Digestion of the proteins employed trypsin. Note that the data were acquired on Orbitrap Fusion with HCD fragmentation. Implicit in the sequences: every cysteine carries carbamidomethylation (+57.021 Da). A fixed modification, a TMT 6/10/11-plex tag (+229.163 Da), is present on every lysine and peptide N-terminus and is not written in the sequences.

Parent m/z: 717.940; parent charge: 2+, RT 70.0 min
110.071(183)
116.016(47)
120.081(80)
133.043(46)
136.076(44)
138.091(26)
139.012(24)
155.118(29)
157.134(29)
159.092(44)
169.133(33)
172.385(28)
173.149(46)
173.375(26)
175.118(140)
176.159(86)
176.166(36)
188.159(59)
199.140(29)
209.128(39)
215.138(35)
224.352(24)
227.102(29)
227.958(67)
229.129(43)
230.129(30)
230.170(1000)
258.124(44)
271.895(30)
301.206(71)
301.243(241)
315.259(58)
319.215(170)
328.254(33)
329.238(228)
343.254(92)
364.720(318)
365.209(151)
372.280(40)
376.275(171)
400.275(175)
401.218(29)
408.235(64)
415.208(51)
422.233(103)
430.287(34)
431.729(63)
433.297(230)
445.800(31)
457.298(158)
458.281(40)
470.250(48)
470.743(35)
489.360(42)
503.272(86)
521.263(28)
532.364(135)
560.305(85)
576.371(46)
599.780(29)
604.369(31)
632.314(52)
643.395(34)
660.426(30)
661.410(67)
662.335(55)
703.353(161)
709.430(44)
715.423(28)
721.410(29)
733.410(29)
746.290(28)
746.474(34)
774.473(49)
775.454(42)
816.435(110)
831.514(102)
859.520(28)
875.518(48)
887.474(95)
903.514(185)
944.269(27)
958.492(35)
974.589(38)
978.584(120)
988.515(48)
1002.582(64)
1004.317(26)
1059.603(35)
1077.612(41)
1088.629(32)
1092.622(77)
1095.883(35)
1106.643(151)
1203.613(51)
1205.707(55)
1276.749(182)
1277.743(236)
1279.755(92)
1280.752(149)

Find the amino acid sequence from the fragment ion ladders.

From precursor m/z 717.940 and charge 2+, the neutral mass comes to 1433.865 Da.

y ladder, starting at 19.018 for water plus a proton, read from the C-terminus:
y1 376.275: +357.257 = K(+229.16)
y2 433.297: +57.022 = G
y3 532.364: +99.067 = V
y4 661.410: +129.046 = perhaps E
y6 831.514: +170.104 = a gap, perhaps A + V, or G + L/I
y7 978.584: +147.070 = F
y8 1106.643: +128.059 = Q
Taking the last y ion from MH+ leaves 328.23 = V with the terminal +229.16

The b ions, taken from the N-terminus, build up from a proton (1.007):
b1 329.238: +328.231 = V with the terminal +229.16
b2 457.298: +128.060 = Q
b3 604.369: +147.071 = F
b5 774.473: +170.104 = a gap, perhaps A + V, or G + L/I
b6 903.514: +129.041 = perhaps E
b7 1002.582: +99.068 = V
b8 1059.603: +57.021 = G
From the final b ion to the full peptide (MH+, water subtracted): 357.26 = K(+229.16)

Result: VQF(170.104 Da)(129.041 Da)VGK, incomplete where a mass is shown.

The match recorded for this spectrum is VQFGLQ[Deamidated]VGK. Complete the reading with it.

- GL: calculated 170.106, observed 170.104
- Q[Deamidated]: calculated 129.043, observed 129.041
Peptide mass: 1433.865 Da (calculated).

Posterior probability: 98%
Annotated peaks: F immonium = 120.081; whole tag = 230.170; a1 = 301.243; b1 = 329.238; y1 = 376.275; y2 = 433.297; b2 = 457.298; y3 = 532.364; a3 = 576.371; b3 = 604.369; y4-H2O = 643.395; y4 = 661.410; precursor-NH3++ = 709.430; a5 = 746.474; b5 = 774.473; y6 = 831.514; a6 = 875.518; b6 = 903.514; a7 = 974.589; y7 = 978.584; b7 = 1002.582; b8 = 1059.603; y8 = 1106.643